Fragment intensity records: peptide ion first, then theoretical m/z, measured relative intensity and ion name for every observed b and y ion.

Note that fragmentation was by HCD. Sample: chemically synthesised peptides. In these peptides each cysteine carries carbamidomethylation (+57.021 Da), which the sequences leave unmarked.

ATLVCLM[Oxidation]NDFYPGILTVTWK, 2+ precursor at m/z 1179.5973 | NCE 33
147.113	9	y(1)
173.092	2	b(2)
286.176	13	b(3)
333.192	18	y(2)
385.245	13	b(4)
434.240	40	y(3)
533.308	14	y(4)
545.275	6	b(5)
634.356	23	y(5)
658.359	3	b(6)
747.440	27	y(6)
917.545	2	y(8)
1014.598	100	y(9)
1034.464	4	b(9)
1177.662	23	y(10)
1324.730	12	y(11)
1439.757	6	y(12)
1553.800	7	y(13)

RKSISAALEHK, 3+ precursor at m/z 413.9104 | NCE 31
147.113	100	y(1)
186.621	8	b(3)^2+
243.163	12	b(4)^2+
263.653	11	y(4)^2+
284.172	88	y(2)
285.203	9	b(2)
286.679	9	b(5)^2+
299.171	10	y(5)^2+
322.198	21	b(6)^2+
334.690	13	y(6)^2+
357.716	14	b(7)^2+
372.235	23	b(3)
378.206	9	y(7)^2+
413.214	28	y(3)
414.259	68	b(8)^2+
478.780	10	b(9)^2+
485.319	39	b(4)
526.298	56	y(4)
572.352	15	b(5)
597.336	87	y(5)
643.389	24	b(6)
668.373	45	y(6)
714.426	22	b(7)
755.405	45	y(7)
956.552	19	b(9)

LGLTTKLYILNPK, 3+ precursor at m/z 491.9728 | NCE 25
171.113	10	b(2)
244.166	7	y(2)
284.197	3	b(3)
358.208	5	y(3)
374.224	2	y(6)^2+
471.293	8	y(4)
494.813	3	y(8)^2+
545.337	7	y(9)^2+
584.377	10	y(5)
595.861	34	y(10)^2+
614.387	3	b(6)
652.403	37	y(11)^2+
680.914	100	y(12)^2+
727.471	3	b(7)
747.440	10	y(6)
860.524	6	y(7)
890.535	3	b(8)

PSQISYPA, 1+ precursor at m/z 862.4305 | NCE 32
185.092	8	b(2)
187.108	14	y(2)
313.151	100	b(3)
350.171	6	y(3)
426.235	25	b(4)
513.267	21	b(5)
676.330	9	b(6)
773.383	8	b(7)

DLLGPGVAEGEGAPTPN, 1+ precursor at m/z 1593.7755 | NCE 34
133.061	1	y(1)
230.114	100	y(2)
331.161	6	y(3)
399.224	5	b(4)
428.214	53	y(4)
496.277	1	b(5)
499.251	11	y(5)
553.298	8	b(6)
556.273	4	y(6)
652.366	23	b(7)
685.315	3	y(7)
723.404	9	b(8)
742.337	9	y(8)
852.446	5	b(9)
871.379	2	y(9)
909.468	2	b(10)
942.416	3	y(10)
1038.510	3	b(11)
1095.532	3	b(12)
1166.569	7	b(13)
1195.559	4	y(13)
1252.580	4	y(14)

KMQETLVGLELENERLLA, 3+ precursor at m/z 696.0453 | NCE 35
203.139	46	y(2)
260.143	9	b(2)
444.236	10	b(8)^2+
472.324	27	y(4)
517.244	18	b(4)
565.300	12	b(10)^2+
601.367	27	y(5)
618.292	12	b(5)
715.410	91	y(6)
731.376	69	b(6)
830.444	49	b(7)
844.452	100	y(7)
885.956	49	b(15)^2+
887.466	84	b(8)
942.498	31	b(16)^2+
957.536	73	y(8)
1000.550	31	b(9)
1086.579	39	y(9)
1129.592	39	b(10)

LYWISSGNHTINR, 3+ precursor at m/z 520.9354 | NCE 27
175.119	3	y(1)
277.155	21	b(2)
289.162	5	y(2)
402.246	4	y(3)
406.212	5	y(7)^2+
449.728	13	y(8)^2+
463.234	9	b(3)
493.244	72	y(9)^2+
503.294	10	y(4)
549.786	60	y(10)^2+
640.353	5	y(5)
642.826	100	y(11)^2+
724.357	19	y(12)^2+
811.417	4	y(7)
898.449	8	y(8)
985.481	36	y(9)
1098.565	5	y(10)

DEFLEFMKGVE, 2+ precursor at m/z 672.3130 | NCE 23
148.060	71	y(1)
245.077	75	b(2)
247.129	6	y(2)
304.150	5	y(3)
392.145	100	b(3)
432.245	24	y(4)
476.744	3	y(8)^2+
505.229	33	b(4)
549.252	13	b(9)^2+
550.278	30	y(9)^2+
563.286	32	y(5)
598.786	8	b(10)^2+
634.272	24	b(5)
710.354	63	y(6)
781.340	13	b(6)
839.397	94	y(7)
912.381	10	b(7)
952.481	54	y(8)
1040.476	3	b(8)
1097.497	32	b(9)
1099.549	22	y(9)
1196.566	38	b(10)

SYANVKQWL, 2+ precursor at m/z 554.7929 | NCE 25
132.102	24	y(1)
251.103	75	b(2)
318.181	25	y(2)
322.140	23	b(3)
429.745	6	y(7)^2+
436.183	11	b(4)
446.240	5	y(3)
489.246	19	b(8)^2+
511.277	6	y(8)^2+
535.251	16	b(5)
574.335	39	y(4)
663.346	4	b(6)
673.403	17	y(5)
787.446	38	y(6)
791.405	46	b(7)
858.483	100	y(7)
977.484	23	b(8)

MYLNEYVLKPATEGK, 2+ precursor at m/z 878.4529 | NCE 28
147.113	5	y(1)
204.134	16	y(2)
295.111	46	b(2)
333.177	8	y(3)
408.195	14	b(3)
434.225	8	y(4)
522.238	9	b(4)
553.316	3	y(10)^2+
602.314	100	y(6)
617.838	4	y(11)^2+
651.281	16	b(5)
674.859	28	y(12)^2+
730.409	37	y(7)
731.401	59	y(13)^2+
812.933	10	y(14)^2+
814.344	11	b(6)
843.493	53	y(8)
913.412	11	b(7)
942.562	35	y(9)
1026.496	6	b(8)
1105.625	48	y(10)
1154.591	4	b(9)
1234.668	16	y(11)
1348.711	27	y(12)
1461.795	10	y(13)
1552.772	7	b(13)

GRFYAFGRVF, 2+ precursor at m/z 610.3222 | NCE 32
166.086	30	y(1)
214.130	26	b(2)
478.248	100	b(8)^2+
527.783	23	b(9)^2+
595.299	19	b(5)
625.346	25	y(5)
696.383	41	y(6)
742.367	25	b(6)
859.446	43	y(7)
1006.515	50	y(8)